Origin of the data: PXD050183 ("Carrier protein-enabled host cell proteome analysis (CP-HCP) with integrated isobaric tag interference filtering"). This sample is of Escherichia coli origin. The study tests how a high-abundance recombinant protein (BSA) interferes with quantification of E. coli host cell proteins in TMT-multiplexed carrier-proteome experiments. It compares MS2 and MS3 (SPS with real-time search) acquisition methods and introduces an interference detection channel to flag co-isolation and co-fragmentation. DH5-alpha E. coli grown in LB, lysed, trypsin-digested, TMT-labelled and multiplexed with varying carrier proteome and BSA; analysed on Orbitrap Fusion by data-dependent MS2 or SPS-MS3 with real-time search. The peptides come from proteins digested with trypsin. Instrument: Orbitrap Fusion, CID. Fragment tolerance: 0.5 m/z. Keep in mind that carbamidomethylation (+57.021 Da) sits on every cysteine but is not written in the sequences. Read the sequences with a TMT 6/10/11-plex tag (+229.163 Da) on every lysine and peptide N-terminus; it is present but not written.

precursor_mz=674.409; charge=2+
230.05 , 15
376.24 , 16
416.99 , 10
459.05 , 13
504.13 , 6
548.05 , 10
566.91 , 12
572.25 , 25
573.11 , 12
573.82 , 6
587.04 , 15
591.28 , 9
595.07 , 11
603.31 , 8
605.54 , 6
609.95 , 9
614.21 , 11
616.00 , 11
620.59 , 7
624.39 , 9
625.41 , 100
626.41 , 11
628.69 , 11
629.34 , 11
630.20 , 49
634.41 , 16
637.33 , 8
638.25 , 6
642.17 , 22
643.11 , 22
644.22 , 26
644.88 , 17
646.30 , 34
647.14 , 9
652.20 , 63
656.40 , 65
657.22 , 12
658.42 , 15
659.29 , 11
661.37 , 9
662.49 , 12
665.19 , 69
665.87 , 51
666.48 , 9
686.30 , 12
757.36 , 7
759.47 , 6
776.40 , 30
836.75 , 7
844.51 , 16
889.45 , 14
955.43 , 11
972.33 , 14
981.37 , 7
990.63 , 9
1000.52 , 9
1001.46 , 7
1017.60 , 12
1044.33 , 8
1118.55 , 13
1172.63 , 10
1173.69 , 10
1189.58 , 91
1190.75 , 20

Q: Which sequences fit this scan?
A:
1) TQINASQK	secure

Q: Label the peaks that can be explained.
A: 376.24 is y(1); 504.13 is y(2); 572.25 is b(3); 573.11 is b(3) M+1; 591.28 is y(3); 665.19 is p-H2O++; 686.30 is b(4); 757.36 is b(5); 759.47 is y(5)-NH3; 776.40 is y(5); 844.51 is b(6); 889.45 is y(6); 955.43 is b(7)-NH3; 972.33 is b(7); 1000.52 is y(7)-NH3; 1001.46 is y(7)-NH3 M+1; 1017.60 is y(7)

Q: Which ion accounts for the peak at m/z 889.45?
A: The peak at m/z 889.45 belongs to y(6), i.e. the last 6 residues (INASQK), charge 1+.

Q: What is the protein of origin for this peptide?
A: Ribulokinase (araB, P08204), residues 365 to 372.

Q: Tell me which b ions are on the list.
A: b3, b4, b5, b6 and b7.